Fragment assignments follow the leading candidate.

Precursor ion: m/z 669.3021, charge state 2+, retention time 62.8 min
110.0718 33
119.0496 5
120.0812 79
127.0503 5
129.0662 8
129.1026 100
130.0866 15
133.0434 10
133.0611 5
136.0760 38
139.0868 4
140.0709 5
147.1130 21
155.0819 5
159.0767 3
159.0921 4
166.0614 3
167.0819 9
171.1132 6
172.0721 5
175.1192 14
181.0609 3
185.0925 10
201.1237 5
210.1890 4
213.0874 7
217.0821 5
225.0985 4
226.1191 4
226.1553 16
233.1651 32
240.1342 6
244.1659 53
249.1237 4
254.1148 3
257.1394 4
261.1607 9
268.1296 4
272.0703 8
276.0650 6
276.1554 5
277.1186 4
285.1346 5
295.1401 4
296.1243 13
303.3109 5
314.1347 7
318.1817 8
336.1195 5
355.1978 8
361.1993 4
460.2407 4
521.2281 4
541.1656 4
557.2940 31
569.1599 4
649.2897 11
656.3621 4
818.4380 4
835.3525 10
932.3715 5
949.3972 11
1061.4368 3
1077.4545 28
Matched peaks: y1 175.1192, y2 361.1993, y3 521.2281, y4 649.2897, y6 835.3525, y7 949.3972, y9 1077.4545, b2 261.1607, b3 318.1817, y7-NH3 932.3715, a2 233.1651, Imm-F 120.0812, Imm-C(cam) 133.0434, Imm-W 159.0921
Best match: FLGANGEQC[+57.0215]WR
Conf.: high
Molecular formula: C58H84N18O17S; Monoisotopic mass: 1336.5983 Da; Share of listed intensity explained: 30%; Backbone bonds with an ion: 8 of 10; Organism: Mus musculus; Measured neutral mass: 1336.590 Da; Residues the ladder does not order: F1-L2, G6-E7

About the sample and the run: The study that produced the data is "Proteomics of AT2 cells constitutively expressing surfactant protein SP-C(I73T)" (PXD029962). This sample is of Mus musculus origin. Sample details: strain: C57BL/6J; material: isolated lung alveolar type 2 cells; genotype: Sftpc I73T knock-in (I73T/CreERT). Proteolytic enzyme: trypsin. The fragmentation method was HCD, and the measurements were made on Q Exactive HF.